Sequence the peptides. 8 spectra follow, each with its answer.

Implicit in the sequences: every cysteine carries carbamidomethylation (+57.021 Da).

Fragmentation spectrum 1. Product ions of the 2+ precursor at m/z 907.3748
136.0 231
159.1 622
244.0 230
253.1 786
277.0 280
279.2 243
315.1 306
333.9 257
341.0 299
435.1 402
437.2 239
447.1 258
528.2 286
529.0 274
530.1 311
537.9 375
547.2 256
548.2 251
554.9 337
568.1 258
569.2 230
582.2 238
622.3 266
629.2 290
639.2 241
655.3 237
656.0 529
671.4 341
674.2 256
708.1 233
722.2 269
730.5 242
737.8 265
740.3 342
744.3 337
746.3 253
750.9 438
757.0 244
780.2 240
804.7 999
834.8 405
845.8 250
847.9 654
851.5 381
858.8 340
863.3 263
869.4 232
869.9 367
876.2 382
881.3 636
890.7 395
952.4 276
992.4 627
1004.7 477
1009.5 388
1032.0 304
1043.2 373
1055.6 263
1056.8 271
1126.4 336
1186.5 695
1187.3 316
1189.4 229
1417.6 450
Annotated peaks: Y immonium (136.0), b2 (333.9), b3 (435.1), y9 2+ (582.2), y6 (740.3), b6-H2O (780.2), y7 (869.4)
Shortlist:
- WM[Oxidation]TESFM[Oxidation]ESYLSDR (probable)
Bond coverage: 5 of 13 | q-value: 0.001 | From protein: ABC transporter related (Tery_0331, Q119L9) | Protein's organism: Trichodesmium erythraeum

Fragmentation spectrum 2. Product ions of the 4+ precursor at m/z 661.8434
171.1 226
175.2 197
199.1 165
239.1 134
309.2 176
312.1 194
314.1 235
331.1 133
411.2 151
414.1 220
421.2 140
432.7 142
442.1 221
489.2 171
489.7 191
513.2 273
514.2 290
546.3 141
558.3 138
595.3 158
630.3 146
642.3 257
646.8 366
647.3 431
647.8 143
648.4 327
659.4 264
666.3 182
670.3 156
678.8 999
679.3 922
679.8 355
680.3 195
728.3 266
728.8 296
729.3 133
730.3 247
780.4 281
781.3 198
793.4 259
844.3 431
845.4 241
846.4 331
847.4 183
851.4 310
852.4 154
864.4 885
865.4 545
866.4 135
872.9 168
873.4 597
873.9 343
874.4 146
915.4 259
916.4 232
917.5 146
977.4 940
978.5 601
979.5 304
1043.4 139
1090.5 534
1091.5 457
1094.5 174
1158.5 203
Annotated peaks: y1 (175.2), y2 (312.1), y3 (411.2), b4 (421.2), b8 2+ (432.7), b9 2+ (489.2), y4 (558.3), b11 2+ (595.3), b6-H2O or y11 2+ (630.3), y5 (659.4), y12 2+ (678.8), y13 2+ (728.8), y6 (730.3), y7 (844.3), y7 isotope (845.4), b8-H2O (846.4), b8 (864.4), y8 (915.4), b9 (977.4), b9 isotope (978.5), y9 (1043.4), b10 (1090.5), b10 isotope (1091.5), y10 (1158.5)
Shortlist:
- SPHVNISELLVVPTDQANATM[Oxidation]VHR (confident)
Bond coverage: 16 of 23 | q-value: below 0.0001 | From protein: Short-chain dehydrogenase/reductase SDR (Tery_0205, Q119Y0) | Protein's organism: Trichodesmium erythraeum

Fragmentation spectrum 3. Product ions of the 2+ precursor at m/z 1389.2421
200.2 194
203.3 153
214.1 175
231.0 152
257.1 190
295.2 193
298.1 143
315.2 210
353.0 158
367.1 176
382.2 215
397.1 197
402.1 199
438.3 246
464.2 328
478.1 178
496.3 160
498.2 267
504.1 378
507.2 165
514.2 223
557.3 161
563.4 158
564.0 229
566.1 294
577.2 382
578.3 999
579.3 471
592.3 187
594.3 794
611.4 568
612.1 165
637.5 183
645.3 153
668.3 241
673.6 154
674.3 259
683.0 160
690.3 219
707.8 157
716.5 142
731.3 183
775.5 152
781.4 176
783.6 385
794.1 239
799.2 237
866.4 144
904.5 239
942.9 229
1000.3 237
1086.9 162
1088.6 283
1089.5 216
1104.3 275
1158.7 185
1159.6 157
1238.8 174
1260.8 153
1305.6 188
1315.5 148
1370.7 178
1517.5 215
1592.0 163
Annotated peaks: b4-NH3 (353.0), b5 (498.2), y4 (504.1), b6-NH3 (594.3), b6 (611.4), y7 (775.5), b8 (781.4), y10 (1088.6), y10 isotope (1089.5), y12 (1260.8), b14 (1517.5)
Shortlist:
- IANAQLIGCPGCYVTASLLALSPLFK (probable)
Bond coverage: 7 of 25 | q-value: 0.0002 | From protein: N-acetyl-gamma-glutamyl-phosphate reductase (argC, Q110V5) | Protein's organism: Trichodesmium erythraeum

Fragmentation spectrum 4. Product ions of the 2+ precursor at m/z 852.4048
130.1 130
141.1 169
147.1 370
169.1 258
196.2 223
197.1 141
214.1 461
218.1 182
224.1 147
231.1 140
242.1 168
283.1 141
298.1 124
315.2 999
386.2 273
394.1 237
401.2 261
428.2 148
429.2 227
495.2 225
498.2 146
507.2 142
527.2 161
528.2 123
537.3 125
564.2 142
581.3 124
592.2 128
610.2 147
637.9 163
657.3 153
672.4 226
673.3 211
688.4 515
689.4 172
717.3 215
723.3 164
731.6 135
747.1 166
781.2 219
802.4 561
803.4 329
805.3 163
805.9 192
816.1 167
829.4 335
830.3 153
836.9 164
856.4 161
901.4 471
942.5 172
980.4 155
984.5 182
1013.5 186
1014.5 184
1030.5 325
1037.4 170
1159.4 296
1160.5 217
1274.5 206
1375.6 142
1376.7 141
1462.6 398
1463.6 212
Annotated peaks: y1-NH3 (130.1), y1 (147.1), a2 (214.1), y2 (218.1), b2-H2O (224.1), b2 (242.1), y3-NH3 (298.1), y3 (315.2), y4 (386.2), b4-H2O (428.2), b4-NH3 (429.2), a5 (581.3), b5-NH3 (592.2), y7 (672.4), b6-H2O (688.4), b8-NH3 (901.4), y14 (1462.6), y14 isotope (1463.6)
Shortlist:
- QLGFYPDPNASQAPAQ (probable)
Bond coverage: 6 of 15 | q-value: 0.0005 | From protein: Uncharacterized protein (Tery_3366, Q10Z56) | Protein's organism: Trichodesmium erythraeum

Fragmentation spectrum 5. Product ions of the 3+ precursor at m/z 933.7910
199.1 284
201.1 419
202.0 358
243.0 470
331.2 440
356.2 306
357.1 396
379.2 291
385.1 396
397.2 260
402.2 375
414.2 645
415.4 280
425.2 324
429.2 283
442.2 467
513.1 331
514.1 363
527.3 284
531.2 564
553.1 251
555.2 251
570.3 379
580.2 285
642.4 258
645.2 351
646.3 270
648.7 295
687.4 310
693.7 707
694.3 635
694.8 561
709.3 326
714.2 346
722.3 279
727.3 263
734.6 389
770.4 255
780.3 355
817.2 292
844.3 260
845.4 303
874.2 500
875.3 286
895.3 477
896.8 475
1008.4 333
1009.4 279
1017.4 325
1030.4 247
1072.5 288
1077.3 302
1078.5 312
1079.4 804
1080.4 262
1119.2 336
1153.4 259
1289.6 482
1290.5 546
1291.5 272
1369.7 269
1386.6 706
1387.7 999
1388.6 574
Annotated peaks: b3 (331.2), b4-NH3 (385.1), b4 (402.2), b5-H2O (513.1), b5 (531.2), y12 2+ (645.2), y13 2+ (693.7), b7-H2O (727.3), y7 (780.3), b8 (844.3), y8 (895.3), b17 2+ (896.8), y9 (1008.4), b10 (1072.5), y20 2+ (1078.5), y10 (1079.4), y10 isotope (1080.4), b11-H2O (1153.4), y12 (1289.6), y13 (1386.6)
Shortlist:
- SNEAEITVEVVNQPPIAIDDNDSTTK (confident)
Bond coverage: 12 of 25 | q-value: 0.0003 | From protein: Hemolysin-type calcium-binding region (Tery_3470, Q10YW4) | Protein's organism: Trichodesmium erythraeum

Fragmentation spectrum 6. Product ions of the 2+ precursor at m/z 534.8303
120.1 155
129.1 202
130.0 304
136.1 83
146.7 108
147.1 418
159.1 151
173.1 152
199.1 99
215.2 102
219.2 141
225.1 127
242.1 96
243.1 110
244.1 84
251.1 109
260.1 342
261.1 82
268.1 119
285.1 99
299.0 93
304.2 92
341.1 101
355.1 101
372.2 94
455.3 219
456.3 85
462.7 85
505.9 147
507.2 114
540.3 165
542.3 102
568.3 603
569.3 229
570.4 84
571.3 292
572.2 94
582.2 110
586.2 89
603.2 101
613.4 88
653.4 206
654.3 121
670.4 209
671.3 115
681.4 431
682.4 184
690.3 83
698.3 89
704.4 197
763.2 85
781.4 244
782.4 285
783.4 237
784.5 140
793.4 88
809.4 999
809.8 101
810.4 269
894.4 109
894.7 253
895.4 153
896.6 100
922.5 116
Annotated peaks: a1 (129.1), y1-NH3 (130.0), y1 (147.1), y2-NH3 (243.1), y2 (260.1), b3 (341.1), b4 (455.3), b4 isotope (456.3), b5 (568.3), b5 isotope (569.3), b6 (681.4), b6 isotope (682.4), y7-NH3 (782.4), b7 (809.4), b8 (922.5)
Shortlist:
- RIANLLQLQ (confident)
Bond coverage: 6 of 8 | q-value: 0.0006 | From protein: Sulfotransferase (Tery_1486, Q115Q0) | Protein's organism: Trichodesmium erythraeum

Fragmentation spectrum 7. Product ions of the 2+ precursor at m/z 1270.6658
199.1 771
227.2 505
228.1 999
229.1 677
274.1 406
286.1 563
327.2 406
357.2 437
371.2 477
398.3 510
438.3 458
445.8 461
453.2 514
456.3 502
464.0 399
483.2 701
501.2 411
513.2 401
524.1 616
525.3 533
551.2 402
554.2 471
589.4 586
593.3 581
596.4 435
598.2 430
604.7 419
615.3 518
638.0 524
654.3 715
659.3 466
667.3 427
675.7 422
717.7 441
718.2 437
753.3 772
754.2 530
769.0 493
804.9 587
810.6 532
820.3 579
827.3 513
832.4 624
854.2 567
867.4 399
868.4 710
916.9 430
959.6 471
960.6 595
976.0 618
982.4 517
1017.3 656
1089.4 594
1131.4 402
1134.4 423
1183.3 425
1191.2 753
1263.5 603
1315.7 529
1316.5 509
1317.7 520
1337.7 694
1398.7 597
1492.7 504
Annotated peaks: a2 (199.1), b2 (227.2), b4 (398.3), y5 (589.4), y6 (718.2), y8 (959.6), y11 (1315.7), y11 isotope (1316.5)
Shortlist:
- IINGNTDGLVDINLEQLENTINK (probable)
Bond coverage: 6 of 22 | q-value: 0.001 | From protein: RNAse R (Tery_1511, Q115M8) | Protein's organism: Trichodesmium erythraeum

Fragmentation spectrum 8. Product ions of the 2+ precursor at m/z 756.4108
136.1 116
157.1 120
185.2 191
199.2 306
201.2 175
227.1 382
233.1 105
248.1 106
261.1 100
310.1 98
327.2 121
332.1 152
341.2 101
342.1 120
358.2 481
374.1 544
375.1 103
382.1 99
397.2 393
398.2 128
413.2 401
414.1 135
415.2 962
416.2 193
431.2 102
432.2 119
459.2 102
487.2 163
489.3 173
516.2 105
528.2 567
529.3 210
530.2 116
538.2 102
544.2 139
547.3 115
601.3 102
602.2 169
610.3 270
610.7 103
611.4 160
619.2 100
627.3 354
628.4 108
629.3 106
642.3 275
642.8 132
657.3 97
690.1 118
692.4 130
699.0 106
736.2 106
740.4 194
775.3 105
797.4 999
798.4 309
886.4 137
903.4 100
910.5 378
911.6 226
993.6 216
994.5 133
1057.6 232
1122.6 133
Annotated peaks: y3 (261.1), y4-NH3 (341.2), y4 (358.2), y5-H2O (397.2), y5 (415.2), y5 isotope (416.2), y6 (528.2), b5 (602.2), y7-NH3 (610.3), y7 (627.3), y7 isotope (628.4), y13 2+ (642.3), y8 (740.4), y9 (797.4), y9 isotope (798.4), y10 (910.5), y10 isotope (911.6), y11 (1057.6)
Shortlist:
- IDPEM[Oxidation]IGLVIGPGGK (confident)
Bond coverage: 10 of 14 | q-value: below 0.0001 | From protein: Polyribonucleotide nucleotidyltransferase (pnp, Q115K2) | Protein's organism: Trichodesmium erythraeum

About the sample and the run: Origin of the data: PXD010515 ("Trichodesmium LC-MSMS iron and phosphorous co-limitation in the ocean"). Sample source (organism): Trichodesmium erythraeum IMS101. Recorded for this sample: strain: IMS101. Proteins were cut into peptides with trypsin. MS instrument: Orbitrap Fusion. Fragment masses are of low resolution, good to about 0.5 m/z.